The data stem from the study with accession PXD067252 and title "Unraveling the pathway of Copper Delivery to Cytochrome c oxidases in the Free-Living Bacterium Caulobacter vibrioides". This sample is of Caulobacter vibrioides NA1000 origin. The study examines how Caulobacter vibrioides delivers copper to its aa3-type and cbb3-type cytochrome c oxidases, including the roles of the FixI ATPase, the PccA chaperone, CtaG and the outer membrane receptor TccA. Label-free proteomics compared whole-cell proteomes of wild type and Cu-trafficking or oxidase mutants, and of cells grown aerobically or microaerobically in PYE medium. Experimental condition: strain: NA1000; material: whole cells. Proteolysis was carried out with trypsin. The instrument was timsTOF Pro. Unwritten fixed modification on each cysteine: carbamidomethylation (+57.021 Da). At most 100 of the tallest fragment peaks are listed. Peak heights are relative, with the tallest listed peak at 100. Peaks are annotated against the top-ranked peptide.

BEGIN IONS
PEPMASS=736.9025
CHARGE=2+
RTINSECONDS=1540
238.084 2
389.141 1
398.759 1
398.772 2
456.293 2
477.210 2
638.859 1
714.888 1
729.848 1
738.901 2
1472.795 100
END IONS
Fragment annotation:
- 456.293: y4
- 398.759: y7^2
- 477.210: b4
- 389.141: b3-17
- 1472.795: parent
Best match: YNQAAEIARPLAR
Chance of being right: 0.90
Mods: none
Matched intensity: 92%
Bonds covered: 3 of 12
Source protein: Amidophosphoribosyltransferase family protein (CCNA_00873, A0A0H3C5S9)
Position in protein: 158-170
Measured neutral mass: 1471.790 Da
Order not shown by the fragments: Y1-A4, A5-E6, I7-R9, P10-R13